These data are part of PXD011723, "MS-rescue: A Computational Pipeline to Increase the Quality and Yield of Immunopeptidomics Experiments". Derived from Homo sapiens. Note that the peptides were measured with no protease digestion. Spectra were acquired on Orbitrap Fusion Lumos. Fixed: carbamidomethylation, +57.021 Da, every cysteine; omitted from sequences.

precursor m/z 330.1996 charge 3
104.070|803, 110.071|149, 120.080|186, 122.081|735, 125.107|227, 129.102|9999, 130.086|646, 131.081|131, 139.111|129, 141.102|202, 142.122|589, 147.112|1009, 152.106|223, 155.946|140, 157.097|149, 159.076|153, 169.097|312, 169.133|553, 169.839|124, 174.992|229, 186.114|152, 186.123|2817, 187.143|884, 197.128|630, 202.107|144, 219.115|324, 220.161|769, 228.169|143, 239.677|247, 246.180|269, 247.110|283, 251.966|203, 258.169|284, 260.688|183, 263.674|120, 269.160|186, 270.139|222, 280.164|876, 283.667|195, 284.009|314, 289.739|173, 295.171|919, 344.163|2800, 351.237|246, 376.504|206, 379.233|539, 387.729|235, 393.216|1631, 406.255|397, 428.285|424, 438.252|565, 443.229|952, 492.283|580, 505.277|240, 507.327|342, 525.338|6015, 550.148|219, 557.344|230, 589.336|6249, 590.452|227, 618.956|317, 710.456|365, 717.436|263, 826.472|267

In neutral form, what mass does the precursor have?
987.577 Da, calculated as (m/z − 1.00728) × 3.

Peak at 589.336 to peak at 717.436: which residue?
The spacing comes out at 128.100. That corresponds to lysine (K), residue mass 128.095.

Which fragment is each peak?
[(147.112, "y1"), (246.180, "y2"), (393.216, "y3"), (492.283, "y4"), (589.336, "y5"), (295.171, "y5++"), (717.436, "y6"), (387.729, "y7++"), (438.252, "y8++"), (129.102, "y1-H2O"), (130.086, "y1-NH3"), (228.169, "y2-H2O"), (428.285, "y4-CH4SO"), (525.338, "y5-CH4SO"), (710.456, "y7-CH4SO"), (406.255, "y8-CH4SO++"), (197.128, "b2-H2O"), (187.143, "a2"), (344.163, "internal PVM[Oxidation]"), (443.229, "internal PVM[Oxidation]V")]

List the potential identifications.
{"LTGKPVM[Oxidation]VK": "99%"}